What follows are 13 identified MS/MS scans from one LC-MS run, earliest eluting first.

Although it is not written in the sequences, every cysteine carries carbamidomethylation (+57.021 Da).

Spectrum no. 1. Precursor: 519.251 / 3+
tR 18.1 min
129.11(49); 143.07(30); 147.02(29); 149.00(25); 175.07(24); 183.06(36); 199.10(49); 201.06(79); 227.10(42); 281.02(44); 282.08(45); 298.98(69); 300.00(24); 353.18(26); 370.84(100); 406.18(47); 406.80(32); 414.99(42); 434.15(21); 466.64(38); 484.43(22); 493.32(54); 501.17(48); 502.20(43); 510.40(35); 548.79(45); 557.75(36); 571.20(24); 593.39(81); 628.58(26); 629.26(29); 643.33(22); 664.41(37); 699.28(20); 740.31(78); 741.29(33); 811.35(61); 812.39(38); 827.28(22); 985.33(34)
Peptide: EVAAAESAQQHASEK - 0.99
Formula: C63H102N20O26
Theoretical neutral mass: 1554.7274 Da
Precursor neutral mass: 1554.731 Da
Annotated peaks:
| m/z | ion |
|---|---|
| 147.02 | y1 |
| 201.06 | a2 |
| 282.08 | b3-H2O |
| 353.18 | b4-H2O |
| 434.15 | y4 |
| 484.43 | b10-H2O 2+ or y9-H2O 2+ |
| 493.32 | y9 2+ or b10 2+ |
| 557.75 | y10 2+ |
| 571.20 | y5 or b6 |
| 593.39 | y11 2+ |
| 629.26 | y12 2+ |
| 664.41 | y13 2+ |
| 699.28 | y6 |
| 827.28 | y7 |
| 985.33 | y9 or b10 |

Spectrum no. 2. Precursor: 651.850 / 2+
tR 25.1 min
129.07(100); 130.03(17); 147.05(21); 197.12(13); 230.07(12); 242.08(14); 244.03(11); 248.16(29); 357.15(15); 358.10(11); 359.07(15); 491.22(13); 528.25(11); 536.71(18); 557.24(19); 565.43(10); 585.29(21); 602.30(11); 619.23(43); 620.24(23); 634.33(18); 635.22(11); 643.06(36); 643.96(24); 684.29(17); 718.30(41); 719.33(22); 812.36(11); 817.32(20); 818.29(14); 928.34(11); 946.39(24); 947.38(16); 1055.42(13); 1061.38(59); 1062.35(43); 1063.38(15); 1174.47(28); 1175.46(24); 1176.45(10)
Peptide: KLDEVVGANETK - 0.99
Formula: C55H95N15O21
Theoretical neutral mass: 1301.6827 Da
Precursor neutral mass: 1301.685 Da
Annotated peaks:
| m/z | ion |
|---|---|
| 129.07 | y1-H2O |
| 147.05 | y1 |
| 230.07 | y2-H2O |
| 242.08 | b2 |
| 248.16 | y2 |
| 357.15 | b3 |
| 491.22 | y4 |
| 528.25 | b10 2+ |
| 557.24 | a5 |
| 585.29 | b5 |
| 602.30 | y6-NH3 |
| 619.23 | y6 |
| 620.24 | y6 13C |
| 643.06 | precursor-H2O 2+ |
| 684.29 | b6 |
| 718.30 | y7 |
| 719.33 | y7 13C |
| 812.36 | b8 |
| 817.32 | y8 |
| 928.34 | y9-H2O |
| 946.39 | y9 |
| 947.38 | y9 13C |
| 1055.42 | b10 |
| 1061.38 | y10 |
| 1062.35 | y10 13C |
| 1174.47 | y11 |
| 1175.46 | y11 13C |

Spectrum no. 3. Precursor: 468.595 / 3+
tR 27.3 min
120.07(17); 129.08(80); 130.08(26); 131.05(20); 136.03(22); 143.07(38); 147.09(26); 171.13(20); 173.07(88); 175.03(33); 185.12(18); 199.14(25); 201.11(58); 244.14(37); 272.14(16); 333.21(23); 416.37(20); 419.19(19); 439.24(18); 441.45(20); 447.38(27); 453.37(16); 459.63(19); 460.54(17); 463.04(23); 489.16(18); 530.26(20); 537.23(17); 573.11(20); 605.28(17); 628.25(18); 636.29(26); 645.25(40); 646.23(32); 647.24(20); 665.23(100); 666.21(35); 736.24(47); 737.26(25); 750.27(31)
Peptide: KLQM[+15.9949]EIDNLKR - 0.90
Formula: C59H106N18O19S
Theoretical neutral mass: 1402.7602 Da
Precursor neutral mass: 1402.763 Da
Annotated peaks:
| m/z | ion |
|---|---|
| 175.03 | y1 |
| 416.37 | y3 |
| 530.26 | y4 |
| 628.25 | b5-H2O or y5-NH3 |
| 645.25 | y5 |

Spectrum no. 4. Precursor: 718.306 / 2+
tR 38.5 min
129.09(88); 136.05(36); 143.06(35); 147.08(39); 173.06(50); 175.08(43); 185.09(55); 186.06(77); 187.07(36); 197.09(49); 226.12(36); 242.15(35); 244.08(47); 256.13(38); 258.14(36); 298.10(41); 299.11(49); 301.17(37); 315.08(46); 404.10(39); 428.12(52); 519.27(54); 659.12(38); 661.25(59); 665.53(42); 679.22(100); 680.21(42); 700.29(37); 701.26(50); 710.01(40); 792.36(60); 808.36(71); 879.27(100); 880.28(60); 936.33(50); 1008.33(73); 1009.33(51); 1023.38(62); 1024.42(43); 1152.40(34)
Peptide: [+42.0106]-AANEESICDQEK - 0.99
Formula: C56H90N16O26S
Theoretical neutral mass: 1434.5933 Da
Precursor neutral mass: 1434.597 Da
Annotated peaks:
| m/z | ion |
|---|---|
| 129.09 | y1-H2O |
| 147.08 | y1 |
| 185.09 | b2 |
| 299.11 | b3 |
| 404.10 | y3 |
| 428.12 | b4 |
| 519.27 | y4 |
| 679.22 | y5 |
| 680.21 | y5 13C |
| 792.36 | y6 |
| 879.27 | y7 |
| 880.28 | y7 13C |
| 1008.33 | y8 |
| 1009.33 | y8 13C |

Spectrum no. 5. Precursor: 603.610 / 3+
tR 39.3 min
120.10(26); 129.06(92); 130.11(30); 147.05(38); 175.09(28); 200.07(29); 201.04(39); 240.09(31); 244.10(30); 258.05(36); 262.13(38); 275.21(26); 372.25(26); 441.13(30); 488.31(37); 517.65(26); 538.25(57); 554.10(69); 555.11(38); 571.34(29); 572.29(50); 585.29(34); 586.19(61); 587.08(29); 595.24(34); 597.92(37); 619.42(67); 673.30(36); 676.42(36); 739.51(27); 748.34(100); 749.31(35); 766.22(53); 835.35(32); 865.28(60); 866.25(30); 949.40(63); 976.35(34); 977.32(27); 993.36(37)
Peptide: QEAENPFQVTCDKDK - 0.99
Formula: C75H117N21O29S
Theoretical neutral mass: 1807.8047 Da
Precursor neutral mass: 1807.808 Da
Annotated peaks:
| m/z | ion |
|---|---|
| 120.10 | imm. F |
| 129.06 | y1-H2O |
| 147.05 | y1 |
| 240.09 | b2-H2O |
| 258.05 | b2 |
| 262.13 | y2 |
| 372.25 | y3-H2O |
| 572.29 | b5 |
| 597.92 | precursor-H2O 3+ |
| 619.42 | y10 2+ |
| 676.42 | y11 2+ |
| 766.22 | y6 |
| 865.28 | y7 |
| 866.25 | y7 13C |
| 993.36 | y8 |

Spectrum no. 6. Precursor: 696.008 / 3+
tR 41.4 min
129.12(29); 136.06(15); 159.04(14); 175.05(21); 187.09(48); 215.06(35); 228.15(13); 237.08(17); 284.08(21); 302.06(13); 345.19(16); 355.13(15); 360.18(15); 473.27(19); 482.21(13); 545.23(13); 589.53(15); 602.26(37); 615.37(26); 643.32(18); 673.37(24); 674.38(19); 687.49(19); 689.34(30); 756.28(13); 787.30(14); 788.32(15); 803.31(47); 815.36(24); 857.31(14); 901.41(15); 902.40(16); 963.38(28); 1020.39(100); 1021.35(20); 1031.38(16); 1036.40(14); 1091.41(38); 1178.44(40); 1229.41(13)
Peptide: NGKDEVLTPTDENAEIGQR - 0.99
Formula: C85H140N26O35
Theoretical neutral mass: 2084.9974 Da
Precursor neutral mass: 2085.002 Da
Annotated peaks:
| m/z | ion |
|---|---|
| 175.05 | y1 |
| 237.08 | y4 2+ |
| 360.18 | y3 |
| 473.27 | y4 |
| 602.26 | y5 |
| 615.37 | y11 2+ |
| 643.32 | b6 |
| 673.37 | y6 |
| 756.28 | b7 |
| 787.30 | y7 |
| 857.31 | b8 |
| 1031.38 | y9 |
| 1229.41 | y11 |

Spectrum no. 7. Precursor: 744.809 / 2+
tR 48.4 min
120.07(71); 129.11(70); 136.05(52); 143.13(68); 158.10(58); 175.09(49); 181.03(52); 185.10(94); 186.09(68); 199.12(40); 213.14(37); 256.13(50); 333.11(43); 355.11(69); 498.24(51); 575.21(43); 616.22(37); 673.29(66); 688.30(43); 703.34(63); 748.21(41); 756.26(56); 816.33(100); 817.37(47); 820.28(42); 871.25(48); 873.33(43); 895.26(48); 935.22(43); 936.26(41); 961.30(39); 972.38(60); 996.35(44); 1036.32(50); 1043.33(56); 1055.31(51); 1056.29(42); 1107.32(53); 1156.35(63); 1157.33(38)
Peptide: NAFTCFDEDNAGK - 0.90
Formula: C62H89N17O24S
Theoretical neutral mass: 1487.5987 Da
Precursor neutral mass: 1487.603 Da
Annotated peaks:
| m/z | ion |
|---|---|
| 120.07 | imm. F |
| 129.11 | y1-H2O |
| 158.10 | a2 |
| 333.11 | b3 |
| 748.21 | y7 |
| 895.26 | y8 |
| 1055.31 | y9 |
| 1056.29 | y9 13C |
| 1156.35 | y10 |
| 1157.33 | y10 13C |

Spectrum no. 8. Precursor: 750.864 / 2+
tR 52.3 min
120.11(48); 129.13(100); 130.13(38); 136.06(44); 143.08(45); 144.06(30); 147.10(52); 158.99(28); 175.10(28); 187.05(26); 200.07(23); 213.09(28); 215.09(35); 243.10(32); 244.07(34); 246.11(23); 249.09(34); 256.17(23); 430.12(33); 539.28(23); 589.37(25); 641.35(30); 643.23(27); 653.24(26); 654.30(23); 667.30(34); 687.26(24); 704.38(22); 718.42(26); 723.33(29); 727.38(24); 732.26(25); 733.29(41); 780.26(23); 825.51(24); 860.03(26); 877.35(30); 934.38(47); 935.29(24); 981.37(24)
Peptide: M[+15.9949]TGGGFGGCTVTLVK - 0.90
Formula: C63H105N17O21S2
Theoretical neutral mass: 1499.7112 Da
Precursor neutral mass: 1499.713 Da
Annotated peaks:
| m/z | ion |
|---|---|
| 120.11 | imm. F |
| 129.13 | y1-H2O |
| 147.10 | y1 |
| 246.11 | y2 |
| 249.09 | b2 |
| 539.28 | a6 |
| 589.37 | y12-H2O 2+ |
| 643.23 | y6-NH3 |
| 653.24 | a8 |
| 877.35 | y8 |
| 934.38 | y9 |
| 935.29 | y9 13C |

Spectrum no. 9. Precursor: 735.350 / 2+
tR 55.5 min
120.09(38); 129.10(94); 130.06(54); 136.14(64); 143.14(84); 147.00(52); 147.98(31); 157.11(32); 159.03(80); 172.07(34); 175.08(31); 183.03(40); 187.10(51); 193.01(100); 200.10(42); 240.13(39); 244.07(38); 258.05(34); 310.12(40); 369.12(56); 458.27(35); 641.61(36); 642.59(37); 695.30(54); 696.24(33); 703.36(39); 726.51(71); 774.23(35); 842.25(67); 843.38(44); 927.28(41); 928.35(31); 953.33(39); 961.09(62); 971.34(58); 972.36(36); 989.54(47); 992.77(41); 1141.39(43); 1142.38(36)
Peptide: QAEGLEFGNDVYK - 0.99
Formula: C65H96N16O23
Theoretical neutral mass: 1468.6834 Da
Precursor neutral mass: 1468.685 Da
Annotated peaks:
| m/z | ion |
|---|---|
| 120.09 | imm. F |
| 129.10 | y1-H2O |
| 136.14 | imm. Y |
| 147.00 | y1 |
| 172.07 | a2 |
| 183.03 | b2-NH3 |
| 200.10 | b2 |
| 310.12 | y2 |
| 369.12 | b4-NH3 |
| 695.30 | y6 |
| 726.51 | precursor-H2O 2+ |
| 842.25 | y7 |
| 843.38 | y7 13C |
| 971.34 | y8 |
| 972.36 | y8 13C |
| 1141.39 | y10 |
| 1142.38 | y10 13C |

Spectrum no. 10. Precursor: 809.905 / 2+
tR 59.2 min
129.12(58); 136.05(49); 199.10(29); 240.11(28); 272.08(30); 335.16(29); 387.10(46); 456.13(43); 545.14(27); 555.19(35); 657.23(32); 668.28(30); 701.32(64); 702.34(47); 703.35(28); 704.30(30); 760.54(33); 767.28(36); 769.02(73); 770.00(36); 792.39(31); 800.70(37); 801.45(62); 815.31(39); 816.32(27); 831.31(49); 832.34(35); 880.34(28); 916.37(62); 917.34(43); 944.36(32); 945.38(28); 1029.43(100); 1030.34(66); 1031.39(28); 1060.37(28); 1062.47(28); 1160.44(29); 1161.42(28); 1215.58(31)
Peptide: QQM[+15.9949]SVLTNPFANPR - 0.90
Formula: C69H111N21O22S
Theoretical neutral mass: 1617.7933 Da
Precursor neutral mass: 1617.795 Da
Annotated peaks:
| m/z | ion |
|---|---|
| 240.11 | b2-NH3 |
| 272.08 | y2 |
| 387.10 | b3-NH3 |
| 701.32 | y6 |
| 800.70 | precursor-H2O 2+ |
| 815.31 | y7 |
| 916.37 | y8 |
| 917.34 | y8 13C |
| 1029.43 | y9 |
| 1030.34 | y9 13C |
| 1215.58 | y11 |

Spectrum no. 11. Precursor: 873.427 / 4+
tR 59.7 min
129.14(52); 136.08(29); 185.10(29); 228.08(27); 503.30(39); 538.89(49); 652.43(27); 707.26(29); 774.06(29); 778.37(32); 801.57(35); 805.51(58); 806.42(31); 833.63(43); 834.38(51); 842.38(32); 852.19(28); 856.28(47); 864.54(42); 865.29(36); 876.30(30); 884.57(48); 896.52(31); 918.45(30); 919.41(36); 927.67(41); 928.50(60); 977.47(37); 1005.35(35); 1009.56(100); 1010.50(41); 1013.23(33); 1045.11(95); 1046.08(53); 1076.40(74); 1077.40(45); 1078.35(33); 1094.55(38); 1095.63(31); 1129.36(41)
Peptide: VTYKPSEEAAVQVAYSTGPGEGVIM[+15.9949]SNKDYQR - 0.90
Formula: C151H236N40O53S
Theoretical neutral mass: 3489.6722 Da
Precursor neutral mass: 3489.679 Da
Annotated peaks:
| m/z | ion |
|---|---|
| 136.08 | imm. Y |
| 503.30 | b9 2+ |
| 538.89 | b10 2+ |
| 652.43 | b12 2+ |
| 805.51 | b7 or y14 2+ |
| 884.57 | y16 2+ |
| 927.67 | y17 2+ |
| 1005.35 | b9 |
| 1009.56 | y18 2+ |
| 1045.11 | y19 2+ |
| 1076.40 | b10 |
| 1077.40 | b10 13C |
| 1094.55 | y20 2+ |

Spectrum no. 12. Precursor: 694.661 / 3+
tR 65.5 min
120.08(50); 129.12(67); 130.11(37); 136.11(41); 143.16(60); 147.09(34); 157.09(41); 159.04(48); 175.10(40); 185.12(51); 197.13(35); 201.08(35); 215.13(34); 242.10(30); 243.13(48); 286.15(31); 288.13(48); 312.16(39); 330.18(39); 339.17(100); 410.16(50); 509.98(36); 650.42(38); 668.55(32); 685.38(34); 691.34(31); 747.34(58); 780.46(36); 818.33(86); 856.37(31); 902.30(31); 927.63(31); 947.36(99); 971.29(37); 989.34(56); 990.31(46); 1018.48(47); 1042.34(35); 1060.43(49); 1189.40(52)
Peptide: [-17.0265]-QLNALNQQFADTEQDHAR - 0.90
Formula: C87H132N28O32
Theoretical neutral mass: 2080.9562 Da
Precursor neutral mass: 2080.961 Da
Annotated peaks:
| m/z | ion |
|---|---|
| 120.08 | imm. F |
| 157.09 | y1-H2O |
| 175.10 | y1 |
| 197.13 | a2 |
| 339.17 | b3 |
| 410.16 | b4 |
| 747.34 | b7-H2O |
| 780.46 | y13 2+ |
| 856.37 | y7 |
| 971.29 | y8 |
| 1042.34 | y9 |
| 1189.40 | y10 |

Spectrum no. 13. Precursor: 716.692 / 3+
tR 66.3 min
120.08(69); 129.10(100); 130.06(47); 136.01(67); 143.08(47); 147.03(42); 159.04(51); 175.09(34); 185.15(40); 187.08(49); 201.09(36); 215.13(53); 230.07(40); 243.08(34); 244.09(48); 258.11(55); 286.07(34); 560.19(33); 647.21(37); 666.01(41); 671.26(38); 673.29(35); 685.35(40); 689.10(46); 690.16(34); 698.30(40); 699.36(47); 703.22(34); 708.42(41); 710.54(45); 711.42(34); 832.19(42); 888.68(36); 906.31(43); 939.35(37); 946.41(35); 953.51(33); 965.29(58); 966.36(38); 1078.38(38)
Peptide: ELEDKIQTLIDDSEKDEK - 0.90
Formula: C90H150N22O38
Theoretical neutral mass: 2147.0481 Da
Precursor neutral mass: 2147.054 Da
Annotated peaks:
| m/z | ion |
|---|---|
| 129.10 | y1-H2O |
| 147.03 | y1 |
| 215.13 | a2 |
| 243.08 | b2 |
| 647.21 | y11 2+ |
| 953.51 | y16 2+ |
| 965.29 | y8 |
| 966.36 | y8 13C |
| 1078.38 | y9 |

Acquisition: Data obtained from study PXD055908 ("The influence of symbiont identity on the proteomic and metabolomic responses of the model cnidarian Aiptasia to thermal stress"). The sample comes from Exaiptasia diaphana. The sample: material: host tissue fraction (symbionts removed). Proteolysis was carried out with trypsin. These are HCD spectra acquired on Orbitrap Fusion Lumos. Fragment masses are of low resolution, good to about 0.5 m/z.